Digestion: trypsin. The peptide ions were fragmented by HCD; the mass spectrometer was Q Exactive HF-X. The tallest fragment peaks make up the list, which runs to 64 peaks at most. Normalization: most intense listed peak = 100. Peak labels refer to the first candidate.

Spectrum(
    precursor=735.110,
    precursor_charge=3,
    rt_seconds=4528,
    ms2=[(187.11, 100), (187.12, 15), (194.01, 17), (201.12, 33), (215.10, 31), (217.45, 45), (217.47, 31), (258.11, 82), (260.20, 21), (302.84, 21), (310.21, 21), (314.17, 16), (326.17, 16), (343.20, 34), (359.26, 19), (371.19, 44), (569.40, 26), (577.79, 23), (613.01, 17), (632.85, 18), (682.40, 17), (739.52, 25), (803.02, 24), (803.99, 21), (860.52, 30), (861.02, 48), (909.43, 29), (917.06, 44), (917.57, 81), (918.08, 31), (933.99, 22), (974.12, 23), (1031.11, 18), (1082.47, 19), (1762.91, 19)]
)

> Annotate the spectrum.
y2: 260.20
y3: 359.26
y5: 569.40
y7: 739.52
y15 2+: 803.02
y16 2+: 860.52
y17 2+: 917.06
y19 2+: 1031.11
b3: 258.11
b4: 371.19
b12 2+: 632.85
a4: 343.20
VPI internal: 310.21
y16 2+ iso1: 861.02
y17 2+ iso1: 917.57

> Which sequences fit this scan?
AADIIDGLRKNPSIAVPIVLK
Chance of being right: 99%
Alternative assignments: -